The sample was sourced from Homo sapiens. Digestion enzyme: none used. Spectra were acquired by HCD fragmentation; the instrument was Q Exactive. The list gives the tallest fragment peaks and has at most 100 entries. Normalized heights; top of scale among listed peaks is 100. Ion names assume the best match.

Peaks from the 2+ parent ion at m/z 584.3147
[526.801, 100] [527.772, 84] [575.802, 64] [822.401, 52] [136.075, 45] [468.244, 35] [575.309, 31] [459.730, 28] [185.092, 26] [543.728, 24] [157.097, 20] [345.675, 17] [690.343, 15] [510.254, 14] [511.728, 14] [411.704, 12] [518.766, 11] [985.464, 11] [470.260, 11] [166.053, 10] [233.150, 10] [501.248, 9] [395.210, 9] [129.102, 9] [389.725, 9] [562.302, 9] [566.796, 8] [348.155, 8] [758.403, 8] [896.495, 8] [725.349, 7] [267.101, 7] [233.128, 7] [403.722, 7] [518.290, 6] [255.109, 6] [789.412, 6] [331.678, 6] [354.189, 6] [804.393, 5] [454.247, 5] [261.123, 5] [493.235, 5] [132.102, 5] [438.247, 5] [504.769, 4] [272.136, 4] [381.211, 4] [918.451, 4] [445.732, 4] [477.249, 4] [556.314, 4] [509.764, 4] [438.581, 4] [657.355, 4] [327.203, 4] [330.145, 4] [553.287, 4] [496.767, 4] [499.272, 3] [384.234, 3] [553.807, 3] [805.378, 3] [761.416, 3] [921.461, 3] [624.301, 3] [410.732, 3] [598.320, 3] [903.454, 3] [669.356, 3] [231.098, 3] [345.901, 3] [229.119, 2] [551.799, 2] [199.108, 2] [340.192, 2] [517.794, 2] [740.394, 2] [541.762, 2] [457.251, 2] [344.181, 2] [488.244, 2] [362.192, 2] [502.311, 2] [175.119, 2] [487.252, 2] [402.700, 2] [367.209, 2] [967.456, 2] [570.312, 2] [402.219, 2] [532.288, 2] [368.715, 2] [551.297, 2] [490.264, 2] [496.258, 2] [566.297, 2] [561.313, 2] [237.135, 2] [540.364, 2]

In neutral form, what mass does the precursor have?
Taking the proton mass 1.00728 off the m/z and then multiplying by 2 gives 1166.615 Da.

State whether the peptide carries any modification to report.
Nope.

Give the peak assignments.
{"y1 +L": 132.102, "y2 +T": 233.150, "y3 +E": 362.192, "y5 +HV": 598.320, "y6 +A": 669.356, "y8 +AR": 896.495, "y9(2+) +R": 526.801, "b2 +DR": 272.136, "b4 +AR": 499.272, "b5 +A": 570.312, "b6(2+) +H": 354.189, "b7(2+) +V": 403.722, "b8(2+) +E": 468.244, "b9(2+) +T": 518.766, "y3-H2O": 344.181, "y9-H2O(2+)": 517.794, "y9-NH3(2+)": 518.290, "b2-NH3": 255.109, "b5-NH3": 553.287, "b6-NH3": 690.343, "b6-NH3(2+)": 345.675, "b7-NH3": 789.412, "b7-NH3(2+)": 395.210, "b8-NH3": 918.451, "b8-NH3(2+)": 459.730, "b9-H2O(2+)": 509.764, "b9-NH3(2+)": 510.254, "precursor-H2O(2+)": 575.309, "precursor-NH3(2+)": 575.802, "internal VE": 229.119, "internal ET": 231.098, "internal HV": 237.135}

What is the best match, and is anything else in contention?
DRARAHVETL (prob. 99%)
Apparently also in the isolation window: SPYPTKTQTM(ox) [z=2] - y1 166.053, b2 185.092, y2 267.101, b3 348.155, y5 624.301, y6 725.349, y7 822.401, b8 903.454, y8 985.464